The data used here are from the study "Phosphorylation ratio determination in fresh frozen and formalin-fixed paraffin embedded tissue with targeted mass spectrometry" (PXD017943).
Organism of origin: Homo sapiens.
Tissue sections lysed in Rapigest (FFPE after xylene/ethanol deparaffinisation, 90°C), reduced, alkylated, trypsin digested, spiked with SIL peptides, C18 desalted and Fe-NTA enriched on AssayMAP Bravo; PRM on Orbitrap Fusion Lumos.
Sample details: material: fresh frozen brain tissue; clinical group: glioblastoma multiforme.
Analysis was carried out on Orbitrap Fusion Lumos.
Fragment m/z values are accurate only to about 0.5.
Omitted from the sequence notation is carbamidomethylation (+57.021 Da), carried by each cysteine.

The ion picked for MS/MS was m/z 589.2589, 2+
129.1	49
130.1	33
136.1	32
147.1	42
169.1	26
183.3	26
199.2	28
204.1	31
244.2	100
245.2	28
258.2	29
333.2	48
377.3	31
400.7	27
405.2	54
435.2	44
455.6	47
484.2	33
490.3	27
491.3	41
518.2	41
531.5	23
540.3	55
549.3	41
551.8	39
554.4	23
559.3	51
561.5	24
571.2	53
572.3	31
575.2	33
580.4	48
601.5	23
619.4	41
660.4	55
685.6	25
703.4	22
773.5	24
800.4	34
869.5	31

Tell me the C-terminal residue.
K = lysine.

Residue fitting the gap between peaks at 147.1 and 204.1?
A gap of 57.0 fits glycine (G), residue mass 57.0.

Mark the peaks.
precursor-98^2 = 540.3, y4 = 405.2, y1-18 = 129.1, precursor-18^2 = 580.4, y1 = 147.1, y5 = 518.2, y2 = 204.1, b2-17 = 169.1

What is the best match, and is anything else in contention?
1. KGCFS(+79.97)ISNGK (confidence 90%)
2. KGCFSIS(+79.97)NGK (confidence 10%)
These differ only in where the modification sits.

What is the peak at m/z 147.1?
m/z: 147.1 | Ion: y1 | Description: the last residue (K), charge 1+

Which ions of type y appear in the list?
y1, y2, y4 and y5.